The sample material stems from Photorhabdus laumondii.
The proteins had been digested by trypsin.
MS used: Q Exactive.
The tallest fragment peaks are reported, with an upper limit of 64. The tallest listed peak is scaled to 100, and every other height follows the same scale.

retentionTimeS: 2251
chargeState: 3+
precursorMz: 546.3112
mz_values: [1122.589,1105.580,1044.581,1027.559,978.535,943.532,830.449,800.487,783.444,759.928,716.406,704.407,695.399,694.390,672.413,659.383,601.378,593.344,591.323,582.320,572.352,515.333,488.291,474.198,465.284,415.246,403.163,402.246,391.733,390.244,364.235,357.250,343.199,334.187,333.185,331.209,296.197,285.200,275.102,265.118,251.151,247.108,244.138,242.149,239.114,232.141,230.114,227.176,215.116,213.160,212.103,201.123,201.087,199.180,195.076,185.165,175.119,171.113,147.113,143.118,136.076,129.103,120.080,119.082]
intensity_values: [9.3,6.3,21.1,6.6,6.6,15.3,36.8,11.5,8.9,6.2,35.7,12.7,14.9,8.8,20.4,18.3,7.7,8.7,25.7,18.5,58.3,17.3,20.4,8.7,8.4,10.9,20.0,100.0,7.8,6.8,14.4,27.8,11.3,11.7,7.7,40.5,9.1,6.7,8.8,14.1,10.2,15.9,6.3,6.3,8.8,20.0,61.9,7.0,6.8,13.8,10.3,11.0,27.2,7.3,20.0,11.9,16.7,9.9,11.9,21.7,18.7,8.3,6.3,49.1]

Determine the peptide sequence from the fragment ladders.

The precursor m/z of 546.3112 at charge 3+ translates to a neutral mass of 1635.912 Da.

Starting from water plus a proton (19.018), the y series reads from the C-terminus:
y1 175.119: +156.101 = R
y2 232.141: +57.022 = G
y3 331.209: +99.068 = V
y4 402.246: +71.037 = A
y5 515.333: +113.087 = L/I
y6 572.352: +57.019 = G
y7 659.383: +87.031 = S
y8 716.406: +57.023 = G
y9 830.449: +114.043 = N
y10 943.532: +113.083 = L/I
y11 1044.581: +101.049 = T
Last y -> MH+ (whole peptide): 592.34 = an open gap

The b ladder begins at 1.007 (a proton) and is read from the N-terminus:
b2 230.114: +229.107 = a gap consistent with Q + T
b3 343.199: +113.085 = L/I
b5 593.344: +250.145 = a gap consistent with H + L/I
b6 694.390: +101.046 = T
b? 978.535: +284.145 = a gap consistent with F + H, or Q + R
b? 1122.589: +144.054 = a gap consistent with G + S

Combined: [229.107 Da]L[250.145 Da]TLNGSGLAVGR. These steps give only the mass of each gap. Any L could be I.

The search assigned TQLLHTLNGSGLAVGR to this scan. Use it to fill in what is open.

TQ weighs 229.106, for the gap of 229.107.
LH weighs 250.143, for the gap of 250.145.
Calculated mass 1635.906 Da; observed 1635.912 Da.

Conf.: confident, 99%
Assignments:
y1: 175.119
y2: 232.141
y3: 331.209
y4: 402.246
y5: 515.333
y6: 572.352
y7: 659.383
y8: 716.406
y9: 830.449
y10: 943.532
y11: 1044.581
y12 2+: 591.323
y14 2+: 704.407
b2: 230.114
b3: 343.199
b5: 593.344
b6: 694.390
b9: 978.535
b11: 1122.589
y2-NH3: 215.116
y11-NH3: 1027.559
y12-H2O 2+: 582.320
y14-H2O 2+: 695.399
y15-NH3 2+: 759.928
b2-H2O: 212.103
int(GL-CO): 143.118
int(GL): 171.113
int(LL-CO): 199.180
int(LL): 227.176
int(HT): 239.114
int(QL): 242.149
int(LH): 251.151
int(LLH): 364.235
int(LLHT): 465.284